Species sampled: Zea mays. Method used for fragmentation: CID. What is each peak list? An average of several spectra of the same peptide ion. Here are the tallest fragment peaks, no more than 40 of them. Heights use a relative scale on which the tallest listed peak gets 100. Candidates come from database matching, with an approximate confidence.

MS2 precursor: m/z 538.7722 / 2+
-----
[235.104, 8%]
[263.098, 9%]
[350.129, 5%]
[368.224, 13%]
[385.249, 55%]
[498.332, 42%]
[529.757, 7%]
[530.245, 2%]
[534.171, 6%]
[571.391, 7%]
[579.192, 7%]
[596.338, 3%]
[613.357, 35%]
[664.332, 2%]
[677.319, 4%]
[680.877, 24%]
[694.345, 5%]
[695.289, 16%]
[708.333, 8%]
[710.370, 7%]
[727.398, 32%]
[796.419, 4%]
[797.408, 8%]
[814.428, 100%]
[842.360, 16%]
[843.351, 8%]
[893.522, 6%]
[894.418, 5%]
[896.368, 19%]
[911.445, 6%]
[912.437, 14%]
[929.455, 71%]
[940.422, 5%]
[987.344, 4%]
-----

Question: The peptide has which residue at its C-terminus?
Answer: The residue is arginine (R).

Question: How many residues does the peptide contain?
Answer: Length: 9 residues.

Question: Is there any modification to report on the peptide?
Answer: No modification to report.

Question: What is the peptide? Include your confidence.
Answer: FDSNDLPIR [99%]

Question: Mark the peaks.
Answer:
235.104,a2
263.098,b2
350.129,b3
368.224,y3-NH3
385.249,y3
498.332,y4
529.757,precursor-H2O^2+
530.245,precursor-NH3^2+
579.192,b5
613.357,y5
710.370,y6-NH3
727.398,y6
796.419,y7-H2O
797.408,y7-NH3
814.428,y7
911.445,y8-H2O
929.455,y8